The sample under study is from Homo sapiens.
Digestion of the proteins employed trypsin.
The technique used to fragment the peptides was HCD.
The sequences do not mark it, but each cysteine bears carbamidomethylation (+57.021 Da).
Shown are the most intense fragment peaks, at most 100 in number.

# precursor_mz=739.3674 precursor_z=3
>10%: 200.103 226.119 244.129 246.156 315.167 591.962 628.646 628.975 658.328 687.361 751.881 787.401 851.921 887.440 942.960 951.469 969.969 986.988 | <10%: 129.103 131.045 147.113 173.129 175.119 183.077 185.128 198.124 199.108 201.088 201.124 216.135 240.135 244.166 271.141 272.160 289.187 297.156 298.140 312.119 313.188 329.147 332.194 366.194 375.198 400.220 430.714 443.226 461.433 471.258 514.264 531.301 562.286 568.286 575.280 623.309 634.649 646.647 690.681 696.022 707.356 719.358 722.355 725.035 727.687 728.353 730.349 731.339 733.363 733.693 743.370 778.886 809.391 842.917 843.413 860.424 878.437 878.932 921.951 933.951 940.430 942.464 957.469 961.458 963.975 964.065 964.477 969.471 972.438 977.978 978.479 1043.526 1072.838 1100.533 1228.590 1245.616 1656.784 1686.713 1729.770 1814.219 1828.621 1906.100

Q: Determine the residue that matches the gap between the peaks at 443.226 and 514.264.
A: The distance between the peaks is 71.038, which fits the residue mass of alanine (A), 71.037.

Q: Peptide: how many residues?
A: Residues: 19.

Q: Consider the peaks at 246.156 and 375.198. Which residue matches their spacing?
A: For a gap of 129.042, the match is glutamate (E), with residue mass 129.043.

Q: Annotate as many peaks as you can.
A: y1 +R at 175.119, y2 +A at 246.156, y3 +E at 375.198, y4 +R at 531.301, y6^2+ +AE at 366.194, y7 +E at 860.424, y7^2+ at 430.714, y10 +QKE at 1245.616, y10^2+ at 623.309, y11^2+ +K at 687.361, y12^2+ +E at 751.881, y13^2+ +A at 787.401, y14^2+ +E at 851.921, y15^2+ +A at 887.440, y16^2+ +Q at 951.469, y16^3+ at 634.649, y17^2+ +A at 986.988, y17^3+ at 658.328, y18^2+ +L at 1043.526, y18^3+ at 696.022, b1 +[Carbamyl]-S at 131.045, b2 +L at 244.129, b3 +A at 315.167, b4 +Q at 443.226, b5 +A at 514.264, b13^2+ at 743.370, b14^2+ +A at 778.886, y8-NH3 at 972.438, y9-NH3 at 1100.533, y10-NH3 at 1228.590, y14-H2O^2+ at 842.917, y15-H2O^2+ at 878.437, y15-NH3^2+ at 878.932, y16-H2O^2+ at 942.464, y16-NH3^2+ at 942.960, y17-H2O^2+ at 977.978, y17-NH3^2+ at 978.479, b2-H2O at 226.119, b3-H2O at 297.156, a2 at 216.135, precursor-H2O^3+ at 733.363, precursor-NH3^3+ at 733.693, int. AE-H2O at 183.077, int. LA at 185.128, int. AQ at 200.103, int. AE at 201.088, int. AQA at 271.141, int. LAQ at 313.188, int. QAE at 329.147, y14-H2O^2+ isotope at 843.413

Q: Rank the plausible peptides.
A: [Carbamyl]-SLAQAEAEKQKEEAEREAR
Posterior probability: 99%